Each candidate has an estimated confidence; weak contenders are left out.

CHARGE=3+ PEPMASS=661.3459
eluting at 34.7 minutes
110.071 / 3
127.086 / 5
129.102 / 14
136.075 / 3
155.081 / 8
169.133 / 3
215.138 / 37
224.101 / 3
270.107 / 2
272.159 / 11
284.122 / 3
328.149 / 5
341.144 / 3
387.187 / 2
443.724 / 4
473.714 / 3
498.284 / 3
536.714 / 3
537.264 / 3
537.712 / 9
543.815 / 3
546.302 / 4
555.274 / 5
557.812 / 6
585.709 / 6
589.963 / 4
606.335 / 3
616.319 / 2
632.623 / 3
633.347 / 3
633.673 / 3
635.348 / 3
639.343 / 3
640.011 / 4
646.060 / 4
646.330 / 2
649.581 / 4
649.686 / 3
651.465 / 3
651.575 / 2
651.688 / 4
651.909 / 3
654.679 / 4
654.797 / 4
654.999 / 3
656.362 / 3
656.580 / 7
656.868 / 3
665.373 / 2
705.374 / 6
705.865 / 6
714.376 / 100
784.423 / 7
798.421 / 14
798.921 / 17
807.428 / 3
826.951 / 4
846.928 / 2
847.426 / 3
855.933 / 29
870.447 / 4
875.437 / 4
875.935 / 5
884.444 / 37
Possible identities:
  PVRQPRHTAAPTDPADGPV, probability 0.90
Formula: C85H136N28O27 | Calculated mass: 1981.0130 Da | Mass error: +1.5 ppm | Explained intensity: 68% | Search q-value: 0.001 | Protein: Proteolipid protein 2 (PLP2, Q04941) | Species: Homo sapiens | Order not shown by the fragments: P1-A10, P14-A15, P18-V19
Annotated peaks: 215.138 y2, 272.159 y3, 387.187 y4, 555.274 y6, 557.812 b10 2+, 606.335 b11 2+, 656.868 b12 2+, 714.376 b13 2+, 798.421 b15 2+, 855.933 b16 2+, 884.444 b17 2+, 537.264 y6-H2O, 705.374 b13-H2O 2+, 705.865 b13-NH3 2+, 846.928 b16-H2O 2+, 847.426 b16-NH3 2+, 875.437 b17-H2O 2+, 875.935 b17-NH3 2+, 169.133 a2, 127.086 int GP-CO, 155.081 int GP, 270.107 int DGP, 284.122 int DPA, 341.144 int PADG, 110.071 imm(H), 798.921 b15 2+ isotope

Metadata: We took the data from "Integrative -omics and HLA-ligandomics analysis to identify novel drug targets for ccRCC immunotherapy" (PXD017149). The material is from Homo sapiens. Experimental condition: material: tumor tissue; clinical group: clear cell renal cell carcinoma; extract: HLA class II peptides (Tü39 and L243 immunoprecipitation). The peptides were not produced by a protease digestion step. Spectra were recorded on LTQ Orbitrap using HCD fragmentation.